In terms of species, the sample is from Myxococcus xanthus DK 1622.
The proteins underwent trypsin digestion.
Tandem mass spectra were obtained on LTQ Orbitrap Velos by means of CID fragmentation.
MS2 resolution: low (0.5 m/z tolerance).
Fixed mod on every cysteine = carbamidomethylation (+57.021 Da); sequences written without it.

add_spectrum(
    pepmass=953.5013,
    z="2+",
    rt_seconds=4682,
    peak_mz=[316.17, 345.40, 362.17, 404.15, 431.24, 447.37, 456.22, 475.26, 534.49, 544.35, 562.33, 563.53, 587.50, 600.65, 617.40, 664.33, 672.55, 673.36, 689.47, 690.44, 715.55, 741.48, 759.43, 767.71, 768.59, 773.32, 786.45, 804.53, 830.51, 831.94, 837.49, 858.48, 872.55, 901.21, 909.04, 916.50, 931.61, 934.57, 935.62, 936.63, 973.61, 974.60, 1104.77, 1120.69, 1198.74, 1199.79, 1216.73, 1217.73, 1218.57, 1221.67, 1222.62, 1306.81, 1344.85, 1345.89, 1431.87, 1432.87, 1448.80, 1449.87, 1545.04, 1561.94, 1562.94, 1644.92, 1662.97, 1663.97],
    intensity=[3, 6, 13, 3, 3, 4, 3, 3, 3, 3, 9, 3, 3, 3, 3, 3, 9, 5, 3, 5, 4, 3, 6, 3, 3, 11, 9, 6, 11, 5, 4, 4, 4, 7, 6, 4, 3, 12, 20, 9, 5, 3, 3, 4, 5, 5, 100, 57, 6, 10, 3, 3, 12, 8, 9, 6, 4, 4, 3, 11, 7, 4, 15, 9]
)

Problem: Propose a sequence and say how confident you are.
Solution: FVDLSKPENFEAAITPK (confidence 99%)

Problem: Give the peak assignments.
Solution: 345.40 is y3, 362.17 is b3, 447.37 is a4, 475.26 is b4, 534.49 is a5, 544.35 is b5-H2O, 562.33 is b5, 672.55 is b6-H2O, 673.36 is b6-H2O iso1, 690.44 is b6, 773.32 is y14 2+, 830.51 is y15 2+, 916.50 is b8, 973.61 is y9-NH3, 974.60 is y9-NH3 iso1, 1198.74 is y11-H2O, 1199.79 is y11-NH3, 1216.73 is y11, 1217.73 is y11 iso1, 1306.81 is b11, 1344.85 is y12, 1345.89 is y12 iso1, 1431.87 is y13, 1432.87 is y13 iso1, 1448.80 is b13, 1449.87 is b13 iso1, 1545.04 is y14, 1561.94 is b14, 1562.94 is b14 iso1, 1644.92 is b15-H2O, 1662.97 is b15, 1663.97 is b15 iso1